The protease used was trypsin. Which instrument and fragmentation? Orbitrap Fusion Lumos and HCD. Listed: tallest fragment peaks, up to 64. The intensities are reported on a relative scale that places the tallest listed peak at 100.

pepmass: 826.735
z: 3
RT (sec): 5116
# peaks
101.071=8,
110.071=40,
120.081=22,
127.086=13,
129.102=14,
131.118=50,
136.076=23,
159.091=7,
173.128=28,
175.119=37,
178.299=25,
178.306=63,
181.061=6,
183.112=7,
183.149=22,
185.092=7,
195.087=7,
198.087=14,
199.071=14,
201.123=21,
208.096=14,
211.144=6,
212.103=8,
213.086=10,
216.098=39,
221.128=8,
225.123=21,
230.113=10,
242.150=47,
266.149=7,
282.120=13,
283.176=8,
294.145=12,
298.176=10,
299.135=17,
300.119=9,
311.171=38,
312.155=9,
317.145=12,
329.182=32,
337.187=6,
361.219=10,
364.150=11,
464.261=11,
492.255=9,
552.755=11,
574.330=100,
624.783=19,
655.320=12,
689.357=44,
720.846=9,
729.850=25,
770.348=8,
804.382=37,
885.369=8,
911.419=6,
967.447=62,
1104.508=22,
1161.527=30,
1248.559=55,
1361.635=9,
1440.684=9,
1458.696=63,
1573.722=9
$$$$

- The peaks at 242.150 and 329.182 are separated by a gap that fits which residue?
  The match is serine (S): gap 87.032, residue mass 87.032.

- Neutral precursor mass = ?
  The value is 2477.183 Da, the product of (m/z − 1.00728) and 3.

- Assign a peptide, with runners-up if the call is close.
  * LQSLSQTFDPLSGHYDDGGVSVR (high, 99%)

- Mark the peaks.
  101.071	Q immonium
110.071	H immonium
120.081	F immonium
136.076	Y immonium
173.128	int SL-CO
175.119	y1
183.112	int SL-H2O
183.149	int PL-CO
185.092	int DP-CO
195.087	int GH
198.087	int QS-H2O
201.123	int SL
211.144	int PL
212.103	int QT-H2O
213.086	int DP
216.098	int QS
225.123	b2-NH3
230.113	int QT
242.150	b2
282.120	int SGH
298.176	int PLS
299.135	int SQT-H2O
311.171	b3-H2O
312.155	b3-NH3
317.145	int SQT
329.182	b3
361.219	y3
364.150	int TFD
492.255	int PLSGH
552.755	y10^2+
574.330	y6
624.783	y12^2+
655.320	int PLSGHY
689.357	y7
720.846	y14-H2O^2+
729.850	y14^2+
804.382	y8
911.419	y17^2+
967.447	y9
1104.508	y10
1161.527	y11
1248.559	y12
1361.635	y13
1440.684	y14-H2O
1458.696	y14
1573.722	y15

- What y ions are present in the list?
  y1, y3, y6, y7, y8, y9, y10, y11, y12, y13, y14, y15 and y17.